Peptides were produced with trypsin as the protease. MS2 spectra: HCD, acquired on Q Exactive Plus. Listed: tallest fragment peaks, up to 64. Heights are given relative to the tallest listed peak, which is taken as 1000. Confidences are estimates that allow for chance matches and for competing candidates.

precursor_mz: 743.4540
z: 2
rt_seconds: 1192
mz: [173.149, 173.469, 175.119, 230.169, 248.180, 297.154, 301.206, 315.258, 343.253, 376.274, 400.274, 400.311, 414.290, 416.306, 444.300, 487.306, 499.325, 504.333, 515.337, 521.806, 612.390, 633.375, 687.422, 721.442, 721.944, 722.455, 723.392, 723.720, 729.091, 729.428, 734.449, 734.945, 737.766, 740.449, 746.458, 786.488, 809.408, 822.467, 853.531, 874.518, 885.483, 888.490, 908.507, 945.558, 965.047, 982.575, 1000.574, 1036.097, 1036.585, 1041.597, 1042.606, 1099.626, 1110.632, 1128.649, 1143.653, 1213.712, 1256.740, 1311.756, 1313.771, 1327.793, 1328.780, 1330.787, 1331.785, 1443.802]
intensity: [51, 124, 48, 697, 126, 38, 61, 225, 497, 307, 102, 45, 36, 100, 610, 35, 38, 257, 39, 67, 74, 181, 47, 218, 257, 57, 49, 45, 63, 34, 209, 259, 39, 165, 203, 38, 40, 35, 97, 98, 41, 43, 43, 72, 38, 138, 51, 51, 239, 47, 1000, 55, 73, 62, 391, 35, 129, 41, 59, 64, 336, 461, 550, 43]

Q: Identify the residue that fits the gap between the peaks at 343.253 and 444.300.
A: Measured gap 101.047 versus residue mass 101.048: a match to threonine (T).

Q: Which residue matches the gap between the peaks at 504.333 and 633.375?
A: They sit 129.042 apart, and that matches glutamate (E) (residue mass 129.043).

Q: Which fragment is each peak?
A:
ion	m/z
y1	376.274
y2	504.333
y3	633.375
y4	746.458
y5	874.518
y6	945.558
y7	1042.606
y7++	521.806
y8	1143.653
b1	343.253
b2	444.300
b4	612.390
b5	740.449
b6	853.531
b7	982.575
b8	1110.632
y2-NH3	487.306
y4-NH3	729.428
a1	315.258
a2	416.306
prec-H2O++	734.449
prec-NH3++	734.945
PAQ internal	297.154
cleaved tag	230.169

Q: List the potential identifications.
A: [+229.1629]-LTPAQLEQK[+229.1629] [high, 99%]
Apparently also in the isolation window: [+229.1629]-ALTATVTESETYK[+229.1629]K[+229.1629]/3 at m/z 743.77, with b2 414.290, b3 515.337, b5 687.422, b6 786.488, y6 1213.712, y8 1443.802